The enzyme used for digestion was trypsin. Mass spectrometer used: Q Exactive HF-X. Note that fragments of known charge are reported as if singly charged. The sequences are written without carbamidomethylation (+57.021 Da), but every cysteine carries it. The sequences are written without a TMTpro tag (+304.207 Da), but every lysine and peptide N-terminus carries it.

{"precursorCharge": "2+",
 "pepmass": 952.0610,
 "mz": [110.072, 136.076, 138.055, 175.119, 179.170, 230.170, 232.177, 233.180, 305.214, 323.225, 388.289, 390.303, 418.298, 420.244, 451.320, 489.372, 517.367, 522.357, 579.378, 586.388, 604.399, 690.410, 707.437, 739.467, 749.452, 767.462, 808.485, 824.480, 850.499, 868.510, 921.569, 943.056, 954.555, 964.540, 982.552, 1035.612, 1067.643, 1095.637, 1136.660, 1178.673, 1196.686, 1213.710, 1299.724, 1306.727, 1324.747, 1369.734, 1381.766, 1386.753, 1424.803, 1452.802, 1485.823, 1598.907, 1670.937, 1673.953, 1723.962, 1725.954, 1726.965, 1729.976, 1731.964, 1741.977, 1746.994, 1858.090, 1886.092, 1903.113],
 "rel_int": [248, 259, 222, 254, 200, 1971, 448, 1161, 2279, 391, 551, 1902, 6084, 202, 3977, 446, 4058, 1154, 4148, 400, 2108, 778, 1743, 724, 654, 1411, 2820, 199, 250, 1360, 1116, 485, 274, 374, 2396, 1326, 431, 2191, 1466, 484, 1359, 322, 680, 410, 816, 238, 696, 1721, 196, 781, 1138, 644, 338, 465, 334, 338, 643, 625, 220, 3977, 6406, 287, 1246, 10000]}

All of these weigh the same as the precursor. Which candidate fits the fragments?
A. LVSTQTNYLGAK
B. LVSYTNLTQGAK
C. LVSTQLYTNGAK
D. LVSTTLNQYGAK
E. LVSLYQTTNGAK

Candidate B. In terms of matched b and y ions, the counts are 12 for A, 22 for B, 12 for C, 12 for D and 12 for E.

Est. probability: 0.99
Matched peaks: 451.320 [y1] | 522.357 [y2] | 579.378 [y3] | 707.437 [y4] | 808.485 [y5] | 921.569 [y6] | 1035.612 [y7] | 1136.660 [y8] | 1299.724 [y9] | 1386.753 [y10] | 1485.823 [y11] | 418.298 [b1] | 517.367 [b2] | 604.399 [b3] | 767.462 [b4] | 868.510 [b5] | 982.552 [b6] | 1095.637 [b7] | 1196.686 [b8] | 1324.747 [b9] | 1381.766 [b10] | 1452.802 [b11] | 690.410 [y4-NH3] | 1369.734 [y10-NH3] | 586.388 [b3-H2O] | 749.452 [b4-H2O] | 850.499 [b5-H2O] | 964.540 [b6-H2O] | 1178.673 [b8-H2O] | 1306.727 [b9-H2O] | 390.303 [a1] | 489.372 [a2] | 739.467 [a4] | 954.555 [a6] | 1067.643 [a7] | 1424.803 [a11] | 943.056 [p-H2O 2+] | 1903.113 [p] | 136.076 [immonium Y] | 305.214 [whole tag]